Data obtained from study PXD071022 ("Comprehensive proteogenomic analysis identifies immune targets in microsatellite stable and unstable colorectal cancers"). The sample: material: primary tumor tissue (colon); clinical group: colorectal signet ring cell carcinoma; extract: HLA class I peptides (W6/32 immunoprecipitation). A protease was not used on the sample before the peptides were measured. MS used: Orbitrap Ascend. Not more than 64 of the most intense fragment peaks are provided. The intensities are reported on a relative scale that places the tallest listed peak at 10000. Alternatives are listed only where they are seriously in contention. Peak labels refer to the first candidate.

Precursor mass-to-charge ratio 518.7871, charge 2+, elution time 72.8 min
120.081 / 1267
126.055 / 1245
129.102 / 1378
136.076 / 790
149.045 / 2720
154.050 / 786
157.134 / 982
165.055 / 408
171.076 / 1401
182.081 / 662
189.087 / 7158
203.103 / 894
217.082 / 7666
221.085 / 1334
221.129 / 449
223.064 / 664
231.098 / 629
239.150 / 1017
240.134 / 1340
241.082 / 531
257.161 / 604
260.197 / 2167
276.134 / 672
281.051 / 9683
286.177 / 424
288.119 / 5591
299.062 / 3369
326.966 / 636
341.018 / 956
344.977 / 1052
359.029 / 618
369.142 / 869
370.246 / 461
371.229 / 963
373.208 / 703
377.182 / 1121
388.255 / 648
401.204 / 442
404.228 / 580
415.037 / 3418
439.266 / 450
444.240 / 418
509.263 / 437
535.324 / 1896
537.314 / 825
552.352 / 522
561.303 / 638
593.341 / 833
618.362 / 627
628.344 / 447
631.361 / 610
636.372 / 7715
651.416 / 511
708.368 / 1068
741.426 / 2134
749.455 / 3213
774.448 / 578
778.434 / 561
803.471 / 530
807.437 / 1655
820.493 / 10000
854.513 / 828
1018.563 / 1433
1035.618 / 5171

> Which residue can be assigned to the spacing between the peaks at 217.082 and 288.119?
Between the peaks lies a gap of 71.037, matching alanine (A), for which the residue mass is 71.037.

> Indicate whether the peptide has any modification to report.
No modifications to list.

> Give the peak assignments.
| m/z | ion |
|---|---|
| 260.197 | y(2) +KL |
| 388.255 | y(3) +Q |
| 535.324 | y(4) +F |
| 636.372 | y(5) +T |
| 749.455 | y(6) +I |
| 820.493 | y(7) +A |
| 217.082 | b(2) +SE |
| 288.119 | b(3) +A |
| 401.204 | b(4) +I |
| 370.246 | y(3)-H2O |
| 371.229 | y(3)-NH3 |
| 618.362 | y(5)-H2O |
| 803.471 | y(7)-NH3 |
| 444.240 | b(8)-H2O++ |
| 189.087 | a(2) |
| 373.208 | a(4) |
| 257.161 | int. QK |
| 276.134 | int. FQ |
| 286.177 | int. AIT |
| 377.182 | int. TFQ |
| 404.228 | int. FQK |
| 120.081 | F immonium |

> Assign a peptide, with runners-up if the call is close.
SEAITFQKL
Confidence: firm, 99%
Competing matches: none found

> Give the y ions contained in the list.
y2, y3, y4, y5, y6 and y7.

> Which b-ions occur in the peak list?
b2, b3 and b4.

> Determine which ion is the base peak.
m/z: 820.493 | Ion: y(7) | Description: the last 7 residues (AITFQKL), charge 1+